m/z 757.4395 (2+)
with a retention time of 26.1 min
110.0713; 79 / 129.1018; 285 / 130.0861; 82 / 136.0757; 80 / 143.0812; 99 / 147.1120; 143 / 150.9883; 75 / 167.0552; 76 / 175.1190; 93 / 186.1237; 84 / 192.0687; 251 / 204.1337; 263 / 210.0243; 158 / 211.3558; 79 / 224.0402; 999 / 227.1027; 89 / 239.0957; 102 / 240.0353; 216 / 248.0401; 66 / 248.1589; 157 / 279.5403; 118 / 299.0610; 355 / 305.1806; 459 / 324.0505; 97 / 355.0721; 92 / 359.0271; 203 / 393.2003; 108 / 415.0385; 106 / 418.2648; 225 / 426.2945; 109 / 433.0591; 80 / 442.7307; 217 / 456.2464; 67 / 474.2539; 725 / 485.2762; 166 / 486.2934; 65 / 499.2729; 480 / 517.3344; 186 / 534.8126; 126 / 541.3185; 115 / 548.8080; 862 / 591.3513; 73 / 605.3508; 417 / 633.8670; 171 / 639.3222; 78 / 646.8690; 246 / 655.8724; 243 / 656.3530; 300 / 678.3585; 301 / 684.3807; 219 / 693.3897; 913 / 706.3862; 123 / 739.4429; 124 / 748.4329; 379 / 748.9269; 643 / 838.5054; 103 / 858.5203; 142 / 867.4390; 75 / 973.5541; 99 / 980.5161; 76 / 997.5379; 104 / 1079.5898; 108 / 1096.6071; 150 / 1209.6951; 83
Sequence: IRRDDEVIVLTGK - 0.50 or IRRDDEVIVITGK - 0.50
These differ only by I and L, which have the same mass.
Neutral mass: 1512.864 Da
Marked peaks for the first candidate: y(1)-H2O (129.1018); y(1)-NH3 (130.0861); y(1) (147.1120); y(2)-H2O (186.1237); y(2) (204.1337); y(3) (305.1806); b(6) 2+ (393.2003); y(4) (418.2648); b(3) (426.2945); b(7) 2+ (442.7307); b(8) 2+ (499.2729); y(5) (517.3344); b(4) (541.3185); b(9) 2+ (548.8080); b(10) 2+ (605.3508); b(5)-NH3 (639.3222); b(11)-H2O 2+ (646.8690); b(11) 2+ (655.8724); b(12) 2+ (684.3807); parent-H2O 2+ (748.4329); parent-NH3 2+ (748.9269); y(8) (858.5203); y(9) (973.5541); b(8)-NH3 (980.5161); b(8) (997.5379); b(9)-NH3 (1079.5898); b(9) (1096.6071); b(10) (1209.6951)

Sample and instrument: The enzyme used for digestion was trypsin. Analysis was carried out on Q Exactive HF.